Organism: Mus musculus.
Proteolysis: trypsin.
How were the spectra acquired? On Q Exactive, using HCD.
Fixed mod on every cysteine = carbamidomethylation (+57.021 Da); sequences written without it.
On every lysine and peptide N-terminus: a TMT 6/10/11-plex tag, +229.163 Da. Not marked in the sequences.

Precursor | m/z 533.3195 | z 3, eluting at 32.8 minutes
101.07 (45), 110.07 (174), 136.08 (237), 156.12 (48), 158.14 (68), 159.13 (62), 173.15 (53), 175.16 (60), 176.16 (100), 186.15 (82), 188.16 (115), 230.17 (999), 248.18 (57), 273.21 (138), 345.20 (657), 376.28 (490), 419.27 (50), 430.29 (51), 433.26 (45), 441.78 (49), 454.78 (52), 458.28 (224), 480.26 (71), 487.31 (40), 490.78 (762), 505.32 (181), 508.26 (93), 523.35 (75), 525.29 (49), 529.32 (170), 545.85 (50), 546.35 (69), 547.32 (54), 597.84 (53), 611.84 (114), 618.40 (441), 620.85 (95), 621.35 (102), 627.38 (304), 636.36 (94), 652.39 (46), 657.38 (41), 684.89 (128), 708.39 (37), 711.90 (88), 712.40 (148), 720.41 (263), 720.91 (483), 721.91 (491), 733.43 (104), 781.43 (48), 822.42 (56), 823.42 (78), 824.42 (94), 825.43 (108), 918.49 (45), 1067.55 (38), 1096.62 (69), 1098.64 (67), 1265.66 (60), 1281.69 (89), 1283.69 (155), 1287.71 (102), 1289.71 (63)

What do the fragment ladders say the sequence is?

Precursor m/z = 533.3195, charge = 3+, neutral mass = 1596.937 Da.

y ions read from the C-terminal end; the starting point is water plus a proton (19.018):
y1 376.28: +357.26 = K(+229.16)
y2 505.32: +129.04 = E
y3 618.40: +113.08 = L/I
y4 733.43: +115.03 = D
Subtract the last y ion from the whole peptide (MH+): 864.51 = a gap (residues unknown)

b series | from N-terminus | start H+ (1.007):
b1 345.20: +344.19 = D with the terminal +229.16
b2 508.26: +163.06 = Y

Joining the ladders at b 508.26 and y 733.43: 357.26 = K(+229.16)

For the matched peptide, DYKDLEK, the calculated mass is 1596.933 Da. These steps cannot tell L from I.

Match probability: 99%
Identified fragments: imm. Y (136.08), cleaved tag (230.17), b1 (345.20), y1 (376.28), b3²⁺ (433.26), a2 (480.26), y2-H2O (487.31), b4²⁺ (490.78), y2 (505.32), b2 (508.26), y5²⁺ (545.85), b5²⁺ (547.32), b6²⁺ (611.84), y3 (618.40), y6²⁺ (627.38), internal YKD (636.36), y4 (733.43)